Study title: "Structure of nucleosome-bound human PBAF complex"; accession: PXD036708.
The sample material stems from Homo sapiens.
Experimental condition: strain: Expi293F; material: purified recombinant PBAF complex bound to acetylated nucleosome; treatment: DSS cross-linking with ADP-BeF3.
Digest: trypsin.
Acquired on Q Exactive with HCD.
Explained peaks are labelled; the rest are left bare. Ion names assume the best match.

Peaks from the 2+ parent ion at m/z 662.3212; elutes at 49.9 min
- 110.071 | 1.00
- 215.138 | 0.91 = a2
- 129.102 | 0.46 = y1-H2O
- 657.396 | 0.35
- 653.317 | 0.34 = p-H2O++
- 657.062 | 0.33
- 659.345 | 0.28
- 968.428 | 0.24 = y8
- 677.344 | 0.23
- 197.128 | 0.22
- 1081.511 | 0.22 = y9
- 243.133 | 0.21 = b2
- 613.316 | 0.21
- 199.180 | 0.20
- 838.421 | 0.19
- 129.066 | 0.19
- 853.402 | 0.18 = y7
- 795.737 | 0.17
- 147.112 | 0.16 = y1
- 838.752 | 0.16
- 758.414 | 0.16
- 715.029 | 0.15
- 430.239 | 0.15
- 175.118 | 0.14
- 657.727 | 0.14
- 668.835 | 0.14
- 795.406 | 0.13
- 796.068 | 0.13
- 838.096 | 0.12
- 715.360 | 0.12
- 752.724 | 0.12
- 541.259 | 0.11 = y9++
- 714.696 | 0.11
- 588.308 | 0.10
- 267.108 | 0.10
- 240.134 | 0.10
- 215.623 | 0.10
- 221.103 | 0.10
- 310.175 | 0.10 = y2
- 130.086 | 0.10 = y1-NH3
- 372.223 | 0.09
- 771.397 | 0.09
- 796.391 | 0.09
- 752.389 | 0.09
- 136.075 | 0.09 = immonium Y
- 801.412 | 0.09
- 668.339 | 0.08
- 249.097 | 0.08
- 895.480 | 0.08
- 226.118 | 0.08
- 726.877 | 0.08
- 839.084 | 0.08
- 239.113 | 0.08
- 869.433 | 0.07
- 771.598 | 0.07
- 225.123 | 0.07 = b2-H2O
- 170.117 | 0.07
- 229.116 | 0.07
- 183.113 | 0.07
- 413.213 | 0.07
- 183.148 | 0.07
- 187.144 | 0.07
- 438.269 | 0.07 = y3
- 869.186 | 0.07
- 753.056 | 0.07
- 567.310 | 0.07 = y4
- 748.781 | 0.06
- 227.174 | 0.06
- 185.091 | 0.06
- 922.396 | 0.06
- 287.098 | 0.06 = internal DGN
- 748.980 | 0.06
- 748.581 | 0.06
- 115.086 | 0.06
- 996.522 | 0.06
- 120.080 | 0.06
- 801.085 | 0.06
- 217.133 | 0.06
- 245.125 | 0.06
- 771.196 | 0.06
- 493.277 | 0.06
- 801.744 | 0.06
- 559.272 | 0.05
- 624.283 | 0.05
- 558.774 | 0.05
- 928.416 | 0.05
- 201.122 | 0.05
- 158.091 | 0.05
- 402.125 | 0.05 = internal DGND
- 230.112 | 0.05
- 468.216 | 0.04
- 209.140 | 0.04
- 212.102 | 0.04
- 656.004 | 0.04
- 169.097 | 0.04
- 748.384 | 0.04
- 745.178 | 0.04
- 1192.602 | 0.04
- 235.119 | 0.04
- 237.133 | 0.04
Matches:
- EILDGNDEKYK | 0.99
Modified residues: none
Chemical formula: C57H90N14O22
Precursor mass error: -5.7 ppm
Bonds covered: 7 of 10
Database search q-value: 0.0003
Taxon: Homo sapiens
Neutral mass: 1322.628 Da
Order not fixed by the main ion series: E1-I2, G5-D7